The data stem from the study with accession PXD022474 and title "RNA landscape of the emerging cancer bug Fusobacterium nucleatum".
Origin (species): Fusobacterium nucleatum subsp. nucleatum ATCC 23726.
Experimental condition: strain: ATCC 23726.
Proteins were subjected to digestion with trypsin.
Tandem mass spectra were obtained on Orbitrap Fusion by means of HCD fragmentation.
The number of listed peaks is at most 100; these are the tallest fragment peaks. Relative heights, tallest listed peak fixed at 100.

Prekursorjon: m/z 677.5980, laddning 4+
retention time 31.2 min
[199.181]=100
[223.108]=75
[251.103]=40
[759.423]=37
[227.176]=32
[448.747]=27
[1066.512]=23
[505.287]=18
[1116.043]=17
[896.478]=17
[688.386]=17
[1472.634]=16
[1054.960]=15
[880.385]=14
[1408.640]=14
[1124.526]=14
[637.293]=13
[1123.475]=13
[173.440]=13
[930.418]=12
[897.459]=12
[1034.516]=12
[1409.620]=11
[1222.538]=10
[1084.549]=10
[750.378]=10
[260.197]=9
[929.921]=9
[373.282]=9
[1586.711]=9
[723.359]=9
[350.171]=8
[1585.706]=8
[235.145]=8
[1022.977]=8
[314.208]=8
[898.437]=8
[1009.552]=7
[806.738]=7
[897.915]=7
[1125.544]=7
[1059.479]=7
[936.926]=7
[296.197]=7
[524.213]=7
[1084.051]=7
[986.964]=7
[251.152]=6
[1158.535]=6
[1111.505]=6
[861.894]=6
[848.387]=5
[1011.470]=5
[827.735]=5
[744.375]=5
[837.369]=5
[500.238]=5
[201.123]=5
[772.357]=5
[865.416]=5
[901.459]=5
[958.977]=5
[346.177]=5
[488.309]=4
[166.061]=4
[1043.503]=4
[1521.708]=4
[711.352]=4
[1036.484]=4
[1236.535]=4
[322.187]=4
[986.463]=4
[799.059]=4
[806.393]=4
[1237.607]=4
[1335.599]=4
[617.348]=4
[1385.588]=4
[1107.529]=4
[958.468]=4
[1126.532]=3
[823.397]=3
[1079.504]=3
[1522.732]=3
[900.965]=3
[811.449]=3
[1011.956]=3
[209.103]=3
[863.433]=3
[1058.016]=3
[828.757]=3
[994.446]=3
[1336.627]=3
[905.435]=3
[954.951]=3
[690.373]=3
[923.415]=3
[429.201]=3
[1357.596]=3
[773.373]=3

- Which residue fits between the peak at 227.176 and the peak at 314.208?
  The peaks are 87.032 apart, matching serine (S) with residue mass 87.032.

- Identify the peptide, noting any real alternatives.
  1) IISYVSEDRPM[+15.9949]YIDIHAAEDLIK (99%)

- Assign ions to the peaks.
  199.181 a2
759.423 y7
227.176 b2
448.747 y8++
1066.512 y18++
505.287 y9++
1116.043 y19++
896.478 y8
688.386 y6
897.459 b15-H2O++
1034.516 y18-CH4SO++
1084.549 y19-CH4SO++ isotope
260.197 y2
373.282 y3
350.171 internal-SYV
314.208 b3
1009.552 y9
296.197 b3-H2O
1084.051 y19-CH4SO++
827.735 y21+++
744.375 y19+++
865.416 y22+++
958.977 y16++ isotope
488.309 y4
711.352 y18+++
322.187 internal-IHA
617.348 y5
1107.529 y19-NH3++
958.468 y16++
900.965 y15++
1058.016 y18-NH3++

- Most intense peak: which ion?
  For m/z 199.181, the assignment is a2: the first 2 residues (II), charge 1+, minus CO.

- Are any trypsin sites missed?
  No missed sites.

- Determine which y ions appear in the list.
  y2, y3, y4, y5, y6, y7, y8, y9, y15, y16, y18, y19, y21 and y22.